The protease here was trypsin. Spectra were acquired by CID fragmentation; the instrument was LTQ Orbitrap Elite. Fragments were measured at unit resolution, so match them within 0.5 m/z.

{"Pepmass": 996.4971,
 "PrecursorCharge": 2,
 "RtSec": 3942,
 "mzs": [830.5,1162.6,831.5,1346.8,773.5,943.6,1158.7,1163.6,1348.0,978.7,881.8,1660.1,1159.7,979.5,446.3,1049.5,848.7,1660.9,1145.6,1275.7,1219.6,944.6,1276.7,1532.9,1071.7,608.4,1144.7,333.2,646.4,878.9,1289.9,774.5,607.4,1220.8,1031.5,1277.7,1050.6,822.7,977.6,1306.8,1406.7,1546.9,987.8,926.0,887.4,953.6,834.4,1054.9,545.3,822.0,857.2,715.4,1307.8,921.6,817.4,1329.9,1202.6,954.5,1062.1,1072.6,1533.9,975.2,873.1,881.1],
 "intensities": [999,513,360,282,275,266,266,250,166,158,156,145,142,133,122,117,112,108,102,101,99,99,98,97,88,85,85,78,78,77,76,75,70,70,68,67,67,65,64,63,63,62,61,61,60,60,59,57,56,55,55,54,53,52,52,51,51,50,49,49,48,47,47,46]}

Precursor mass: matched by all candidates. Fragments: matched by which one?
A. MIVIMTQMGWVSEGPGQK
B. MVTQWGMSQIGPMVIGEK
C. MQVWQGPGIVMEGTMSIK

The answer is B, MVTQWGMSQIGPMVIGEK.

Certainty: secure
Marked peaks:
y3 333.2
y4 446.3
y5 545.3
y7 773.5
y8 830.5
y9 943.6
y10 1071.7
y11 1158.7
y13 1346.8
y14 1532.9
y15 1660.9
y16^2 881.8
b5 646.4
b7 834.4
b8 921.6
b9 1049.5
b10 1162.6
b11 1219.6
b14 1546.9
b15 1660.1
y15-18^2 822.0
b7-17 817.4
b9-18 1031.5
b10-18 1144.7
b10-17 1145.6
b11-17 1202.6
prec-18^2 987.8
y7 iso1 774.5
y8 iso1 831.5
y9 iso1 944.6
b9 iso1 1050.6
y10 iso1 1072.6
y11 iso1 1159.7
b10 iso1 1163.6
b11 iso1 1220.8
y14 iso1 1533.9